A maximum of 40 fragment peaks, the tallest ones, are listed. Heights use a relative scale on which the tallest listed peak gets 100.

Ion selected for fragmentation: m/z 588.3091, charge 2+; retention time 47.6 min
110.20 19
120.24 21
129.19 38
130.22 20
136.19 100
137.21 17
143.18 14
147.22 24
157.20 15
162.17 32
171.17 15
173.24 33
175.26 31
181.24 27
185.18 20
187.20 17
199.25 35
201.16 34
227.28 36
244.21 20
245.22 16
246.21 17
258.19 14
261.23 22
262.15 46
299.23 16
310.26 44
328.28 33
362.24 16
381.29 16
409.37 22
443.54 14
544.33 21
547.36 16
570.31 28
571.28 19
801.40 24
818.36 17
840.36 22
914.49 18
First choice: NM(+15.99)LANLEQVK (fairly confident)
Modifications: oxidation on M2
Elemental formula: C49H86N14O17S
Theoretical neutral mass: 1174.6016 Da
Explained intensity: 19%
Bond coverage: 4 of 9
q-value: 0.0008
Observed mass: 1174.604 Da
Residues whose order the peaks leave open: N1-M2, A4-Q8
Ions assigned:
110.20 19 ?
120.24 21 ?
129.19 38 y1-H2O
130.22 20 ?
136.19 100 ?
137.21 17 ?
143.18 14 ?
147.22 24 y1
157.20 15 ?
162.17 32 ?
171.17 15 ?
173.24 33 ?
175.26 31 ?
181.24 27 ?
185.18 20 ?
187.20 17 ?
199.25 35 ?
201.16 34 ?
227.28 36 ?
244.21 20 b2-H2O
245.22 16 ?
246.21 17 y2
258.19 14 ?
261.23 22 ?
262.15 46 b2
299.23 16 ?
310.26 44 ?
328.28 33 ?
362.24 16 ?
381.29 16 ?
409.37 22 ?
443.54 14 ?
544.33 21 ?
547.36 16 ?
570.31 28 ?
571.28 19 ?
801.40 24 y7
818.36 17 ?
840.36 22 ?
914.49 18 y8

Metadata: Material from Salmonella phage SPN3US was analysed. Recorded for this sample: material: cells; medium: M9CA medium with glucose. Proteins were proteolysed with trypsin. Data acquired on Orbitrap Fusion Lumos. Fragments were measured at unit resolution, so match them within 0.5 m/z.